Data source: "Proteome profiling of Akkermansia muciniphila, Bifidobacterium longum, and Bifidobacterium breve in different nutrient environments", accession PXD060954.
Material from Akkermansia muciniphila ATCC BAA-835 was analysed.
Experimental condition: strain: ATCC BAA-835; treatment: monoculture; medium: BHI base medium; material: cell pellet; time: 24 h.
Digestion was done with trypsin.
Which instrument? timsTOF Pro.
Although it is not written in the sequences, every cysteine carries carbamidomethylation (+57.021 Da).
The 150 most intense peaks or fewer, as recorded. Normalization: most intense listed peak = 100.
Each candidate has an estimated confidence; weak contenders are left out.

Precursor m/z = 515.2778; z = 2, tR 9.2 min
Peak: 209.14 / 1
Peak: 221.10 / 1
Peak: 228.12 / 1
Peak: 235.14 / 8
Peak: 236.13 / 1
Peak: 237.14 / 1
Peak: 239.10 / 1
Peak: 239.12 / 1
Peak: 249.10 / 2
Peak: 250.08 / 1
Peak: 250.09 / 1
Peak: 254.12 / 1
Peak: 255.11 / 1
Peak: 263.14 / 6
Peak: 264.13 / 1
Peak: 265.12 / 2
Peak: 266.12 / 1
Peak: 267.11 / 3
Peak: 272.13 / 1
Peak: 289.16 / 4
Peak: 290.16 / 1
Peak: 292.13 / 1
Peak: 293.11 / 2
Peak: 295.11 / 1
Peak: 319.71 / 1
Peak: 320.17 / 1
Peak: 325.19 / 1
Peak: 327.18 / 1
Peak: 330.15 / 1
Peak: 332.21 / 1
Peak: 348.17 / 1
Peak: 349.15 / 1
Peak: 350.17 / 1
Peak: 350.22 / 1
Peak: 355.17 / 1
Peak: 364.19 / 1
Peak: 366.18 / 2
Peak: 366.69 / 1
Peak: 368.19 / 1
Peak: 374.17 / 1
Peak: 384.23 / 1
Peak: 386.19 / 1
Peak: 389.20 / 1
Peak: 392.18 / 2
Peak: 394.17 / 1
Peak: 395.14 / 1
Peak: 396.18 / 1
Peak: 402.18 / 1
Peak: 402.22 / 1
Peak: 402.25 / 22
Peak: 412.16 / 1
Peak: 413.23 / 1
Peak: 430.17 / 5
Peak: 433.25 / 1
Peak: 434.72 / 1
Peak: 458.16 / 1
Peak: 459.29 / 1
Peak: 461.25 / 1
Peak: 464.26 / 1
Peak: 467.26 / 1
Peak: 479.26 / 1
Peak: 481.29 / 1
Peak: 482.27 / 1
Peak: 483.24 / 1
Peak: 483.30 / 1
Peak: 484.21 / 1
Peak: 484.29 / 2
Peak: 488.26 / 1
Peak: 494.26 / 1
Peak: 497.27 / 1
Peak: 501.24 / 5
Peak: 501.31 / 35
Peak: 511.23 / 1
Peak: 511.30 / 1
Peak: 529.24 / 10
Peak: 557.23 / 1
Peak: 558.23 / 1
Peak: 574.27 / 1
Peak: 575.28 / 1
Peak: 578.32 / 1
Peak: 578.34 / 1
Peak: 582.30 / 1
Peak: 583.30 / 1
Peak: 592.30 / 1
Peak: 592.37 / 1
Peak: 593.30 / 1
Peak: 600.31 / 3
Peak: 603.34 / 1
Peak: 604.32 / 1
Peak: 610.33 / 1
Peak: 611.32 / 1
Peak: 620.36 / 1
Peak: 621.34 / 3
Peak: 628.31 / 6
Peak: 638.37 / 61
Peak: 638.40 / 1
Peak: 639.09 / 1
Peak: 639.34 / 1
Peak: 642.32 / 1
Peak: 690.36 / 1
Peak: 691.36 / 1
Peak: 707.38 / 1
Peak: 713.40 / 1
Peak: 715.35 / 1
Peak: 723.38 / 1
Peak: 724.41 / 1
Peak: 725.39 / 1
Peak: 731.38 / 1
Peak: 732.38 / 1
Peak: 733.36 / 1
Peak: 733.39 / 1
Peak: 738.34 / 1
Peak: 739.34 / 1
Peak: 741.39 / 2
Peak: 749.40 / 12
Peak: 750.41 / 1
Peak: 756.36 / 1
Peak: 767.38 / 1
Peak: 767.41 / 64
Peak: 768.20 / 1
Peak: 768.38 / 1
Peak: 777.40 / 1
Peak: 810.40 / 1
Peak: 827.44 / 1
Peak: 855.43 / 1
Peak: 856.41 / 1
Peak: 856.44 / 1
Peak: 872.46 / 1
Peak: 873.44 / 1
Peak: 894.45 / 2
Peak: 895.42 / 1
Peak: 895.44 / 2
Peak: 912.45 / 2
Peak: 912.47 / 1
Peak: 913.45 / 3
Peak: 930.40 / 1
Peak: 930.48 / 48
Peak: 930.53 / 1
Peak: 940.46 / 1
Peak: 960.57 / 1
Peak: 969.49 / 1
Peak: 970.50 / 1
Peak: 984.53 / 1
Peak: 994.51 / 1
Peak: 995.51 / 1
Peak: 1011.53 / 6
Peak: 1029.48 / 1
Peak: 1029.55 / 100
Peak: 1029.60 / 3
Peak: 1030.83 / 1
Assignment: VYEHVLNR
Certainty: 0.99
Other candidates: n/a
Modifications: none
Molecular formula: C46H72N14O13
Calculated mass: 1028.5403 Da
Share of listed intensity explained: 88%
Organism: Akkermansia muciniphila
Stretches of unproven order: none
Fragment assignments:
  209.14 internal HV-CO
  235.14 a2
  237.14 internal HV
  239.12 internal EH-CO
  249.10 internal EH-H2O
  263.14 b2
  265.12 internal YE-CO
  267.11 internal EH
  272.13 y2-NH3
  289.16 y2
  293.11 internal YE
  348.17 internal EHV-H2O
  364.19 a3
  366.18 internal EHV
  374.17 b3-H2O
  384.23 y3-H2O
  392.18 b3
  402.25 y3
  412.16 internal YEH-H2O
  430.17 internal YEH
  464.26 internal HVLN
  479.26 internal EHVL
  483.30 y4-H2O
  484.29 y4-NH3
  501.24 a4
  501.31 y4
  511.23 b4-H2O
  529.24 b4
  600.31 a5
  621.34 y5-NH3
  628.31 b5
  638.37 y5
  713.40 a6
  723.38 b6-H2O
  741.39 b6
  749.40 y6-H2O
  767.41 y6
  827.44 a7
  855.43 b7
  856.44 b7 isotope
  912.47 y7-H2O
  913.45 y7-NH3
  930.48 y7
  1029.55 precursor